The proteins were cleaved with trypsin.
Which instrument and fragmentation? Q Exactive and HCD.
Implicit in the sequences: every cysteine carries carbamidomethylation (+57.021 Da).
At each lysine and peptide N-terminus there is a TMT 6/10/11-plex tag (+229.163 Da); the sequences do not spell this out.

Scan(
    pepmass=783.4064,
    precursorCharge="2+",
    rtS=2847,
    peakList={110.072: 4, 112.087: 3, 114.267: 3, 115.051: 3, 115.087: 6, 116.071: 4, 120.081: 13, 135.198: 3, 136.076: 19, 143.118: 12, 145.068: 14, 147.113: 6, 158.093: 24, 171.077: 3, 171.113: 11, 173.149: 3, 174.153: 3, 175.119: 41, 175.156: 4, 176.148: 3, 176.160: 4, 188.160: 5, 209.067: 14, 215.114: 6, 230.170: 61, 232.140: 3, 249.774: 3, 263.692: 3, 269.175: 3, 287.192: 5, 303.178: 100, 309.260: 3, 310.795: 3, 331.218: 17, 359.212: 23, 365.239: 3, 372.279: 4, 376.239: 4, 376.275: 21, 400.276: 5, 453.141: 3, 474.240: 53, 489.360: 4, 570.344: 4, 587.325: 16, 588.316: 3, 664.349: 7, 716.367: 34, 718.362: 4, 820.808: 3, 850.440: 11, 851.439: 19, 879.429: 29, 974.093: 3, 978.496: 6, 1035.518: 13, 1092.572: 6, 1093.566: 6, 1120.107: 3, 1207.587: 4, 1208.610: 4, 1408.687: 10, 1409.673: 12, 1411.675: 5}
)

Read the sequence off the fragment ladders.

Given a precursor m/z of 783.4064 and a charge of 2+, the neutral mass equals 1564.798 Da.

Stepping through the y ions from the C-terminus, beginning from water plus a proton (19.018):
y1 175.119: +156.101 = R
y2 232.140: +57.021 = G
y3 303.178: +71.038 = A
y 850.440: +547.262 = a gap that this step does not resolve
y 1092.572: +242.132 = a gap that may be E + L/I (this step gives no order)
y 1207.587: +115.015 = D
End of the y ladder to MH+: 358.22 = E with the terminal +229.16

Beginning at a proton (1.007), read the b ions from the N-terminus:
b1 359.212: +358.205 = E with the terminal +229.16
b2 474.240: +115.028 = D
b3 587.325: +113.085 = L/I
b4 716.367: +129.042 = E
b5 879.429: +163.062 = Y
b6 978.496: +99.067 = V
b7 1035.518: +57.022 = G

Joining the ladders at b 1035.518 and y 303.178: 228.12 = a gap that may be D + L/I, or E + V (this step gives no order)

From these steps alone: EDLEYVG(228.12 Da)AGR. L stands for leucine or isoleucine, which have the same mass.

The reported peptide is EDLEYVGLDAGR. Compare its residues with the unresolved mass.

228.12: LD, 228.111 by calculation
The peptide's calculated mass is 1564.794 Da.

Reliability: 99%
Matched peaks: y1 175.119 | y2 232.140 | y3 303.178 | y8 850.440 | y10 1092.572 | y11 1207.587 | b1 359.212 | b2 474.240 | b3 587.325 | b4 716.367 | b5 879.429 | b6 978.496 | b7 1035.518 | y1-NH3 158.093 | y2-NH3 215.114 | a1 331.218 | a5 851.439 | internal-GL-CO 143.118 | internal-GL 171.113 | imm R-NH3 112.087 | imm Y 136.076 | tag ion 230.170 | y10 iso1 1093.566